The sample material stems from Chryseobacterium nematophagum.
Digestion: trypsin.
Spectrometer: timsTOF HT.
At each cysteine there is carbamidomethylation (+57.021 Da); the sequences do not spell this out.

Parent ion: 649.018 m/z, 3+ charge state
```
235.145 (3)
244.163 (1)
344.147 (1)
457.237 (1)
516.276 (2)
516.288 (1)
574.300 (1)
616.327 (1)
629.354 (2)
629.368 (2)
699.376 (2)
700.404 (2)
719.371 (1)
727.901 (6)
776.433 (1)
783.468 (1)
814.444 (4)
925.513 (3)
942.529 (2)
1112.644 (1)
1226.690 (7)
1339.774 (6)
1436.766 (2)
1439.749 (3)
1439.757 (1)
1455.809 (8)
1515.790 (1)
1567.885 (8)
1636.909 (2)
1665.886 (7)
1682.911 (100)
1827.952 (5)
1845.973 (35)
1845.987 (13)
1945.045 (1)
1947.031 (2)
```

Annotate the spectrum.
- 244.163: y2 +PK
- 516.276: y5 +SNA
- 629.368: y6 +L
- 700.404: y7 +A
- 814.444: y8 +N
- 942.529: y9 +K
- 1112.644: y11 +GL
- 1226.690: y12 +N
- 1339.774: y13 +I
- 727.901: y14^2 +D
- 1567.885: y15 +L
- 1682.911: y16 +N(deam)
- 1845.973: y17 +Y
- 719.371: b6
- 925.513: y9-NH3
- 1436.766: y14-H2O
- 1665.886: y16-NH3
- 1827.952: y17-H2O
- 235.145: a2
- 1945.045: precursor
- 344.147: int. N(deam)LD

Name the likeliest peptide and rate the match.
VYN(deam)LDINGLKNALSNAPK, 0.90